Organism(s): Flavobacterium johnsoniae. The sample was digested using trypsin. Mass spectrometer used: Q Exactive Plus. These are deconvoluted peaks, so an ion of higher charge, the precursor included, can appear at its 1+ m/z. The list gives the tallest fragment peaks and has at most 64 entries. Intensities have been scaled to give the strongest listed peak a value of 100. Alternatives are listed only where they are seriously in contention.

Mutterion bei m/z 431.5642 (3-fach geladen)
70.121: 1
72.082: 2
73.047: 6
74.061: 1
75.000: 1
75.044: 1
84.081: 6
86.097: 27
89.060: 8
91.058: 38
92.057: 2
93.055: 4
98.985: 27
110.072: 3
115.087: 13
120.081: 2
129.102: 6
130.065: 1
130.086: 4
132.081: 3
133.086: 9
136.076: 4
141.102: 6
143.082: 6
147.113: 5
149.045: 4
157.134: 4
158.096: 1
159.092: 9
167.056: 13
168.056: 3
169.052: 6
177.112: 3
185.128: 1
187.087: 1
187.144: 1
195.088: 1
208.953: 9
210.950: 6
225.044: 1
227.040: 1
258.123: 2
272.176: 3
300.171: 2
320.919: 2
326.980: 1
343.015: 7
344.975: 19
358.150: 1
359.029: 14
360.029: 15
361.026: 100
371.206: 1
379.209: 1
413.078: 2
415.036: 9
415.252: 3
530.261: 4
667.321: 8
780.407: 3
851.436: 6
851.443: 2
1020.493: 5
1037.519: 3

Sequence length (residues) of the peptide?
Number of residues: 11.

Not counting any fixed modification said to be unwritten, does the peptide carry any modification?
The answer is no.

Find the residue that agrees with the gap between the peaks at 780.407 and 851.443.
The difference is 71.036, which corresponds to alanine (A), residue mass 71.037.

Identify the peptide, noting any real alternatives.
AALWAIHGYYK
Est. probability: 0.99

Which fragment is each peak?
86.10 -> imm. L/I | 115.09 -> a2 | 159.09 -> imm. W | 667.32 -> y5 | 143.08 -> b2 | 129.10 -> y1-H2O | 84.08 -> imm. K-NH3 | 147.11 -> y1 | 1020.49 -> y8-NH3 | 136.08 -> imm. Y | 530.26 -> y4 | 130.09 -> y1-NH3 | 1037.52 -> y8 | 780.41 -> y6 | 110.07 -> imm. H | 851.44 -> y7 | 371.21 -> int ALW | 358.15 -> int HGY | 379.21 -> int AIHG | 74.06 -> y1 2+

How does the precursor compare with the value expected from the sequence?
The theoretical value, m/z 431.5644, yields a relative error of -0.4 ppm.